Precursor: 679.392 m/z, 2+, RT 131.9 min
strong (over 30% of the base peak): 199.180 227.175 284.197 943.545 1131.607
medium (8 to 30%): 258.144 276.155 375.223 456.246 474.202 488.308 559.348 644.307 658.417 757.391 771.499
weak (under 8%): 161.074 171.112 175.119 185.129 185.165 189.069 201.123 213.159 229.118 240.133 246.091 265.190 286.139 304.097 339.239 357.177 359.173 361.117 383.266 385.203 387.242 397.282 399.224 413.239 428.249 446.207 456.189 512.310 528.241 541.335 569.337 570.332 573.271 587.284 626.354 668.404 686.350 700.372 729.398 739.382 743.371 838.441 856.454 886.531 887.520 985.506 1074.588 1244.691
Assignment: ILGMGDIVALVEK (prob. 99%)
PTMs: none | Elemental formula: C61H108N14O18S | Monoisotopic mass: 1356.7687 Da | Bonds covered: 11 of 12 | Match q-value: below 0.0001 | Source protein: Signal recognition particle protein (ffh, Q5LNF9) | Taxon: Ruegeria pomeroyi | Neutral mass: 1356.769 Da
Identified fragments: 199.180 a2; 1131.607 y11; 284.197 b3; 227.175 b2; 943.545 y9; 559.348 y5; 488.308 y4; 658.417 y6; 375.223 y3; 258.144 y2-H2O; 276.155 y2; 771.499 y7; 1244.691 y12; 361.117 internal-GMGD; 1074.588 y10; 161.074 internal-GM-CO; 587.284 b6; 886.531 y8; 189.069 internal-GM; 286.139 internal-GDI; 171.112 internal-LG; 304.097 internal-MGD; 229.118 internal-DI; 213.159 internal-IV; 201.123 internal-DI-CO; 185.129 internal-AL; 399.224 internal-DIVA; 397.282 internal-IVAL; 413.239 internal-ALVE; 383.266 internal-VALV; 185.165 internal-IV-CO; 359.173 internal-LGMG; 541.335 y5-H2O; 700.372 b7; 246.091 internal-GMG

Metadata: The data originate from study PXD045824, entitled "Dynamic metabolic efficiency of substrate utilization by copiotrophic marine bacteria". The study covers Alteromonas macleodii and Ruegeria pomeroyi DSS-3. Experimental condition: strain: DSS-3; material: cells; medium: acetate. Digestion: trypsin. Spectra were acquired on Orbitrap Fusion.